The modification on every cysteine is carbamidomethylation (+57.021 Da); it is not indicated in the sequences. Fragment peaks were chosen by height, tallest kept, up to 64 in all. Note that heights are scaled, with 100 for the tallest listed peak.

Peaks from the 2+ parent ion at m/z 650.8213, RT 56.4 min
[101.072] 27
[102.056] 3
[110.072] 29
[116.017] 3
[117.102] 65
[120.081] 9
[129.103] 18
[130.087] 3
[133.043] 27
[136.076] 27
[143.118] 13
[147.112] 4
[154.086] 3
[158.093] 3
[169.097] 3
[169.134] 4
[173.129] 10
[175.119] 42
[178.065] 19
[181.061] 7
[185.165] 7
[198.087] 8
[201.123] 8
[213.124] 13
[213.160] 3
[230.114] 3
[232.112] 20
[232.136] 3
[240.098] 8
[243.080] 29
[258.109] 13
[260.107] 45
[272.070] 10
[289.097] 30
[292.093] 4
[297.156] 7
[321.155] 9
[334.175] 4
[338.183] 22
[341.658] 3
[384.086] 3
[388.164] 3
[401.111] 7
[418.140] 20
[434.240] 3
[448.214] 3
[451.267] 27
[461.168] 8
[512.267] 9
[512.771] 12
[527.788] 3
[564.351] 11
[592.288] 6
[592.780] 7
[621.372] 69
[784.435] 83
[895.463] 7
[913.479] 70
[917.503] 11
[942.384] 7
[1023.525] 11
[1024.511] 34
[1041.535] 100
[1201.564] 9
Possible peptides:
1) VCQEYGLLYR (confidence 99%)
Mods: only the fixed ones
Calculated monoisotopic mass: 1299.6282 Da
Mass error: -0.1 ppm
Share of listed intensity explained: 69%
Cleavages seen: 9 of 9
Organism: Dreissena polymorpha
Residues whose order the peaks leave open: none
Peak assignments:
immonium Q 101.07
immonium E 102.06
immonium C(cam) 133.04
immonium Y 136.08
y1-NH3 158.09
y1 175.12
internal QE-CO 230.11
a2 232.11
internal QE-H2O 240.10
internal QE 258.11
b2 260.11
internal CQ 289.10
y2-NH3 321.16
internal YGL 334.18
y2 338.18
b3 388.16
internal CQE 418.14
y3-NH3 434.24
y3 451.27
y8-H2O++ 512.27
y4 564.35
y9-H2O++ 592.29
y9-NH3++ 592.78
y5 621.37
y6 784.44
y7-H2O 895.46
y7 913.48
y8-H2O 1023.53
y8-NH3 1024.51
y8 1041.54
y9 1201.56

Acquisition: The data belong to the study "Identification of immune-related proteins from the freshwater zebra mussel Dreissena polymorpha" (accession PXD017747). Biological source: Dreissena polymorpha. Protein digestion was performed with trypsin. Instrument used: Q Exactive HF.